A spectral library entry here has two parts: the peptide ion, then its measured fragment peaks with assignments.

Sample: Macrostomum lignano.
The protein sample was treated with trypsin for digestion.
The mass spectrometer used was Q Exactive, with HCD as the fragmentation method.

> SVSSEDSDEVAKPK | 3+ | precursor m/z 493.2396
102.055 11.6 (immonium E)
110.072 2.4
114.092 9.0
129.066 5.5
129.103 20.1 (y1-H2O)
130.086 1.1 (y1-NH3)
147.076 10.0 (int(SS-CO))
147.113 4.6 (y1)
157.061 5.6 (int(SS-H2O))
159.113 100.0 (a2)
171.077 1.1
175.071 7.5 (int(SS))
187.108 17.7 (b2)
189.087 3.1 (int(SE-CO))
199.072 2.8 (int(SE-H2O))
200.140 5.0 (int(AK))
203.066 3.7 (int(DS))
208.777 22.3
208.790 4.2
217.082 5.3 (int(SE))
226.155 6.1 (y2-H2O)
227.066 1.2 (int(ED-H2O))
244.166 30.7 (y2)
245.077 4.9 (int(ED))
274.140 1.1 (b3)
286.104 7.0
314.098 2.2 (int(SED-H2O))
332.109 5.2 (int(SED))
359.167 3.0
372.261 5.3 (y3)
401.131 2.5
419.141 4.1 (int(SSED))
429.125 1.0
443.298 7.4 (y4)
447.136 2.8 (int(EDSD))
542.367 5.4 (y5)
602.788 1.3 (y11++)
621.202 1.0
646.304 1.4 (y12++)
671.410 4.6 (y6)
786.435 4.1 (y7)
873.468 5.9 (y8)
988.492 7.1 (y9)
1117.536 2.8 (y10)
Certainty: 0.99

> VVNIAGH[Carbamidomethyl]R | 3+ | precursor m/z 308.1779
101.060 6.1
101.071 3.0
102.055 3.3
110.072 18.1 (immonium H)
111.117 2.1
112.087 7.0 (immonium R-NH3)
113.071 3.3
114.092 7.3
114.103 2.0
115.076 3.9
115.087 2.1
116.071 4.0
117.091 5.3
120.081 21.3
127.087 4.7
129.102 29.2
130.086 10.1
136.076 12.4
141.102 17.4
143.118 7.2
147.113 8.7
151.096 5.7
154.086 12.0
155.118 17.7
157.122 7.3
157.133 4.2
158.092 5.0 (y1-NH3)
167.093 24.1
169.097 12.7
171.149 63.3 (a2)
172.097 3.7
173.128 4.5
175.087 3.2
175.119 36.0 (y1)
178.053 30.7
183.113 31.8
185.103 3.8 (y2++)
186.124 6.2
193.097 3.9
195.088 3.5
197.092 7.9
197.128 5.4
199.144 9.1 (b2)
200.139 85.0
201.123 3.0
211.108 4.0
213.614 4.1 (y3++)
214.118 33.5
224.114 2.0
228.134 10.9
240.134 3.4
240.993 5.5
244.166 3.3
246.155 3.6
249.132 9.0 (y4++)
252.109 9.2
274.185 3.3
282.181 5.3
305.675 4.5 (y5++)
310.666 4.9
313.187 4.6 (b3)
323.146 14.7 (int(AGH[Carbamidomethyl]))
352.173 3.2 (y2-NH3)
369.199 4.1 (y2)
391.184 2.8
409.193 3.3 (y3-NH3)
426.220 37.3 (y3)
437.225 5.8
467.225 3.1
479.247 3.3 (y4-H2O)
480.230 10.5 (y4-NH3)
497.257 100.0 (y4)
507.242 14.6
610.341 18.8 (y5)
620.325 9.5
707.359 3.5 (y6-NH3)
724.383 12.1 (y6)
735.354 3.6
Certainty: 0.90